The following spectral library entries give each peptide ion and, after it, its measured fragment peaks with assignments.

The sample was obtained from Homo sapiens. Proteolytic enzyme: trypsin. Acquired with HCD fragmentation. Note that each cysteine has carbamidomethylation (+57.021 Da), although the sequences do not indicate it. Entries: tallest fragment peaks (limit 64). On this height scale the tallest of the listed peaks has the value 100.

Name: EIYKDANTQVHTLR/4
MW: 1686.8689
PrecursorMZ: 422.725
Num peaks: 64
101.07 7 immonium Q
102.06 8 a1+
110.07 34 immonium H
115.09 2
119.05 6
120.08 12
127.05 5
129.07 19
129.10 100
130.09 5
136.08 81 immonium Y
141.07 2
143.12 11
147.11 11
149.02 5
155.08 2
157.10 3
158.09 3 y1-NH3+
159.08 7 int. DA-CO
169.06 2
169.13 3
173.13 2
175.12 28 y1+
181.10 2
183.11 2
183.15 3
187.07 3 int. DA
197.13 39
199.18 6
201.12 5
212.10 2 int. TQ-H2O
215.14 13 a2+
216.10 3 int. NT
226.12 3
230.11 5 int. TQ
239.11 3 int. HT
240.13 5
244.13 2 int. KD
244.17 7
249.16 6
254.65 5 y4-H2O++
263.66 10 y4++
288.20 7 y2+
292.17 8 int. YK
307.65 2
316.65 8 b5-NH3++
325.66 5
361.12 3
362.13 3
368.71 3 y6-NH3++
389.25 22 y3+
476.26 5 y8-NH3++
508.30 6 y4-H2O+
526.31 33 y4+
613.38 3
623.83 2
625.38 18 y5+
631.31 12 b5-H2O+
635.36 3
668.37 8
732.37 6
736.42 3 y6-NH3+
753.44 7 y6+
854.48 3 y7+
Confidence: very high

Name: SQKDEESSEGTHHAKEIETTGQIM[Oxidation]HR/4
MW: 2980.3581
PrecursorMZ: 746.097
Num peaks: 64
129.10 83
175.12 36 y1+
181.06 34
199.07 21 b2-NH3+
216.10 88 b2+
217.08 16 int. ES
226.12 14
240.13 18
243.13 15 int. EI
245.08 21 int. DE
312.18 45 y2+
327.17 12 b3-NH3+
379.19 25 y6++
395.21 27 y3-CH4SO+
429.71 26 y7++
459.21 60 b4+
480.24 24 y8++
508.30 27 y4-CH4SO+
556.62 12
572.30 42 y4+
588.26 31 b5+
636.36 22 y5-CH4SO+
665.97 12
692.57 14
692.82 13
693.38 63 y6-CH4SO+
700.35 22 y5+
708.98 12
709.32 24
720.08 15
729.87 12 y12++
730.34 27
733.33 12
741.84 19 precursor-NH3++++
757.37 100 y6+
774.34 20
775.84 11
794.43 38 y7-CH4SO+
801.92 14 y14-CH4SO++
804.35 13
826.37 13 b15++
833.92 19 y14++
858.42 51 y7+
874.06 16
880.06 21 y23+++
881.88 18 b16-H2O++
890.88 24 b16++
895.47 44 y8-CH4SO+
901.42 22
904.91 12
917.42 14
922.76 15 y24+++
923.09 50
945.92 12
947.42 12 b17++
955.43 13
959.47 60 y8+
981.48 15 y17++
1011.95 14 b18++
1024.51 23 y9-CH4SO+
1088.51 32 y9+
1133.03 11 y20++
1178.47 11 b11+
1330.63 11 y11+
Confidence: very high

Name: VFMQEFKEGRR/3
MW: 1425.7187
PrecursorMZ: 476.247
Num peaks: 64
101.07 6 immonium Q
102.06 8 immonium E
104.05 10 immonium M
110.07 13
112.09 6 immonium R-NH3
120.08 81 immonium F
129.10 55
130.07 6
130.09 10
132.08 4
136.08 28
143.12 4
146.06 2
147.11 10
149.07 4
157.11 2 y1-H2O+
158.06 8
158.09 2 y1-NH3+
159.09 12
167.06 4
170.06 9
173.13 2
174.05 5
175.12 35 y1+
199.11 6
203.12 8
210.90 2
219.15 46 a2+
221.09 4
225.04 4
227.10 5
239.10 8
247.14 13 b2+
251.10 4
251.12 6
258.11 3 int. QE
260.11 7 int. MQ
288.20 2
295.10 5
299.06 6
369.12 4
371.22 4 y3-NH3+
388.24 6 y3+
389.15 2 int. MQE
394.20 2 y9+++
396.73 12 y6++
443.22 2 y10+++
456.26 4
461.24 8 y7++
500.26 2 y4-NH3+
501.27 4
507.76 6
516.27 4 y8-H2O++
516.76 16 y8-NH3++
525.28 26 y8++
573.28 6
573.77 5
582.29 13 y9-NH3++
590.80 100 y9++
628.35 5 y5-NH3+
655.32 4 y10-H2O++
655.82 10 y10-NH3++
664.33 71 y10++
775.42 4 y6-NH3+
Confidence: very high